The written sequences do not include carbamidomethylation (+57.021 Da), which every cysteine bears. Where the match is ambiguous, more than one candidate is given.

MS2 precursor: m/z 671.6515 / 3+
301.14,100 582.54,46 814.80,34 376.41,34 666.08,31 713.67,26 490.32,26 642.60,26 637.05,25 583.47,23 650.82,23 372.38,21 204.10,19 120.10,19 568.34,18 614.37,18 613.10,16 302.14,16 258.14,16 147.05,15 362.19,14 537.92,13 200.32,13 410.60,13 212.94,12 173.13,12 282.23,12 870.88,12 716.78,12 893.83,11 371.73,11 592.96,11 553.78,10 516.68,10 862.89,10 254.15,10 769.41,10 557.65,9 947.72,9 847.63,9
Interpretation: CPQPMHIDSSFMPLAPGK, probability 99%
Monoisotopic mass: 2011.9318 Da
Precursor error: +0.4 ppm
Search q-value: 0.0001
Species: Methylorubrum extorquens
Measured neutral mass: 2011.933 Da
Order taken from the database: C1-P2, P4-M5, I7-D8, S10-F11, P13-L14
Assigned peaks: 147.05: y1, 204.10: y2, 301.14: y3, 372.38: y4, 582.54: y6, 713.67: y7, 947.72: y9, 814.80: y15^2+, 258.14: b2, 614.37: b5, 376.41: b6^2+, 490.32: b8^2+, 650.82: b11^2+, 716.78: b12^2+, 568.34: b10-H2O^2+, 666.08: precursor-H2O^3+, 120.10: Imm-F, 583.47: y6 isotope

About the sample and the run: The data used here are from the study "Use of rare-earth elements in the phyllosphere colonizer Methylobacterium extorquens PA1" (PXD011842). Sample source (organism): Methylorubrum extorquens PA1. Sample conditions: strain: PA1; material: bacterial cells. Peptides were produced with trypsin as the protease. Instrument: Orbitrap Fusion; fragmentation: HCD. MS2 resolution: low (0.5 m/z tolerance).